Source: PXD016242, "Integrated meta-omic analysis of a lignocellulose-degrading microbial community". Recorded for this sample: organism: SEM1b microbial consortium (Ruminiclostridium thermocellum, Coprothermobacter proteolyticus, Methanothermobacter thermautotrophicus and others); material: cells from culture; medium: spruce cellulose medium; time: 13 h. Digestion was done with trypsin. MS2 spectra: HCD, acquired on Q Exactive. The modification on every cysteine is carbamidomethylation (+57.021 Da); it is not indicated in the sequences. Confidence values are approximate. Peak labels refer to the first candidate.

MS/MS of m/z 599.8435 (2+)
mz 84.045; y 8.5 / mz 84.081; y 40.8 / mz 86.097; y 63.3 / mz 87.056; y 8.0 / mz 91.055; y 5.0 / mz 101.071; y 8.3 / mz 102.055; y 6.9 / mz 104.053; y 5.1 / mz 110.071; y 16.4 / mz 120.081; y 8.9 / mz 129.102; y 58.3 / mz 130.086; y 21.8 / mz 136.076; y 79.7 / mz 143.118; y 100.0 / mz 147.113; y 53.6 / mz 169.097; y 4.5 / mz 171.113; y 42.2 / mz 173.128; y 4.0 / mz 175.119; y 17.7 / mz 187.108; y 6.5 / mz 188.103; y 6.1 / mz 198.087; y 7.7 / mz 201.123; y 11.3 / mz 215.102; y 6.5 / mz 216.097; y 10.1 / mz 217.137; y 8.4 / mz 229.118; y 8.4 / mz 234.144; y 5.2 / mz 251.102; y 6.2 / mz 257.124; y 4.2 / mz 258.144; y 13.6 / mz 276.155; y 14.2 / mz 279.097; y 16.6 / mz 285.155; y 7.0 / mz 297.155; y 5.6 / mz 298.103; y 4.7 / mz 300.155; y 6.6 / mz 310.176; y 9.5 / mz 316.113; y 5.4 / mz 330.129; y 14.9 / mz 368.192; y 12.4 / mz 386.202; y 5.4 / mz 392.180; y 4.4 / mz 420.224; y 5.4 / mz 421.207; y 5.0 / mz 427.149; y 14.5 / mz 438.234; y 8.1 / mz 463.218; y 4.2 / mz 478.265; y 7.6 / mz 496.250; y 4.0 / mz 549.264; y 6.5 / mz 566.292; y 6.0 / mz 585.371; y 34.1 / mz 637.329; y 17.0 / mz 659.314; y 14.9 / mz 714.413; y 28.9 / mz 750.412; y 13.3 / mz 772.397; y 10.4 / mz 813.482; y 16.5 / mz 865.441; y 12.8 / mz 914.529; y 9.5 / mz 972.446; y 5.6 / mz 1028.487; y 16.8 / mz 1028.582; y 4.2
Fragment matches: {"y1": 175.119, "y5": 585.371, "y6": 714.413, "y7": 813.482, "y8": 914.529, "y9": 1028.582, "b2": 171.113, "b3": 285.155, "b4": 386.202, "b4-H2O": 368.192, "a2": 143.118, "imm E-H2O": 84.045, "imm L/I": 86.097, "imm N": 87.056, "imm E": 102.055}
Best hit: AVNTVEPSLIR
P(correct): 99%
PTMs: none
Monoisotopic mass: 1197.6717 Da
Matched intensity: 36%
Species: Coprothermobacter proteolyticus
Likely co-fragmented peptide: AVYDLAQQYK (2+), giving y1 147.113, y2 310.176, y3 438.234, y4 566.292, y5 637.329, y6 750.412, y7 865.441